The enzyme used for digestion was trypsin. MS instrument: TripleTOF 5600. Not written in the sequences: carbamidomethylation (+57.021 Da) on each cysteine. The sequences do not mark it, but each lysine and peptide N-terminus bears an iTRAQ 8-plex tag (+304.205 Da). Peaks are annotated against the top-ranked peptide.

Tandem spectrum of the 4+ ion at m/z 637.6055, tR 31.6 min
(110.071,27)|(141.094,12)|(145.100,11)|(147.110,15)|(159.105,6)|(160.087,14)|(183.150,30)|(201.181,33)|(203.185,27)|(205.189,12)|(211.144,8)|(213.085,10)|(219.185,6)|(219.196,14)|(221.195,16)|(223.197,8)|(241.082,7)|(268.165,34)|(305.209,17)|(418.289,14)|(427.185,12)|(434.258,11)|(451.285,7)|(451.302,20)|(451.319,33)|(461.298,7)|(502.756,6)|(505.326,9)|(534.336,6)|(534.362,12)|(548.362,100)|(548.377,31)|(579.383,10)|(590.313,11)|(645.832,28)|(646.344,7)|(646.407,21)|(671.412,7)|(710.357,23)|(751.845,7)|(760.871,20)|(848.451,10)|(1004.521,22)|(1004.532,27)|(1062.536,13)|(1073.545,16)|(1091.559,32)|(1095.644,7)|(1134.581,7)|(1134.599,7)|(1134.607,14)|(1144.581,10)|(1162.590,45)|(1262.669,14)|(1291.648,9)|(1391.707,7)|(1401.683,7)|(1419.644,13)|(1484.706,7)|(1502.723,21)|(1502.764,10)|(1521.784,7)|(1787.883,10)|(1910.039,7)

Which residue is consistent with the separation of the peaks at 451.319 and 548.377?
A difference of 97.058 is observed; it matches proline (P), residue mass 97.053.

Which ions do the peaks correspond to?
451.319 y1
548.377 y2
1004.532 b6
1091.559 b7
1162.590 b8
645.832 b9++
710.357 b10++
760.871 b11++
1787.883 b14
1073.545 b7-H2O
1144.581 b8-H2O
1401.683 b10-H2O
1502.723 b11-H2O
1134.607 a8
268.165 int(PIG)

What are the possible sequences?
RLEGEDSAQETPIGLVPK (0.99)